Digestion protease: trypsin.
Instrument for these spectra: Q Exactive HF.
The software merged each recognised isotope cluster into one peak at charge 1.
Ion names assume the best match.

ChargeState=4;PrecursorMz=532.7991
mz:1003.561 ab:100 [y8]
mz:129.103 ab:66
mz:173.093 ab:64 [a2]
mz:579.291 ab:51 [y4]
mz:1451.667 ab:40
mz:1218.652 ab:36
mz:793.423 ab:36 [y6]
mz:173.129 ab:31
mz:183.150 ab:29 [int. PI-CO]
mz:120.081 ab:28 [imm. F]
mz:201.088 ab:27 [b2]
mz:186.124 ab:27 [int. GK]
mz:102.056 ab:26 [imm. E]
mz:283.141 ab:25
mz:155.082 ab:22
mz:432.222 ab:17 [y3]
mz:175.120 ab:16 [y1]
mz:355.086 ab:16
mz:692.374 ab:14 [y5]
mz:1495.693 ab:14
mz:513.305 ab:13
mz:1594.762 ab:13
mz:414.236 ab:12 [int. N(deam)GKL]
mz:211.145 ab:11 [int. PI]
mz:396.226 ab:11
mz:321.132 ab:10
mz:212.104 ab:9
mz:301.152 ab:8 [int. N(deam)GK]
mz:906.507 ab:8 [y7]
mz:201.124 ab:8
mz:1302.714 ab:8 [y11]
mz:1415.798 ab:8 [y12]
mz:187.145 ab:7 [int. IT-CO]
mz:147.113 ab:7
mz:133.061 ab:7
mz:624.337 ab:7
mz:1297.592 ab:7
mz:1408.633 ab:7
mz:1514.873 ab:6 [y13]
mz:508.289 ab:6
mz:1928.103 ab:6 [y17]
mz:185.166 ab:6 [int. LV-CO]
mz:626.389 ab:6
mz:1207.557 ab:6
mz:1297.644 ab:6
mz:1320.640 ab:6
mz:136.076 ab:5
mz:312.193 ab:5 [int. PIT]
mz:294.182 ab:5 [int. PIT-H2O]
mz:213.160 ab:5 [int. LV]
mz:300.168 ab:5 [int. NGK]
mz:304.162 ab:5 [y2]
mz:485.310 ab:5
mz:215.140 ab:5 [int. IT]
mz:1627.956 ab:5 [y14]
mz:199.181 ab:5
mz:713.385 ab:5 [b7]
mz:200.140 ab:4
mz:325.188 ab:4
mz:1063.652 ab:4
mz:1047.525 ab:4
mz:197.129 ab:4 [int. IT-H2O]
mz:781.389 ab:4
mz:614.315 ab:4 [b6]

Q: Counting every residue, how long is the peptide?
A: 19 residues.

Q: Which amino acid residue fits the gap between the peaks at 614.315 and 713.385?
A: Peak-to-peak difference 99.070; matches valine (V), residue mass 99.068.

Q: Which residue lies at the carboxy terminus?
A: R = arginine.

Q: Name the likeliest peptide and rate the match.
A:
- AEN(deam)GKLVINGKPITIFQER - 95%

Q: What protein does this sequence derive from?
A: Glyceraldehyde-3-phosphate dehydrogenase (Gapdh, P16858), residues 60 to 78; it is shared, with other genes numbering 2.

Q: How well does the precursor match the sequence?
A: A theoretical m/z of 532.7995 puts the error at -0.7 ppm.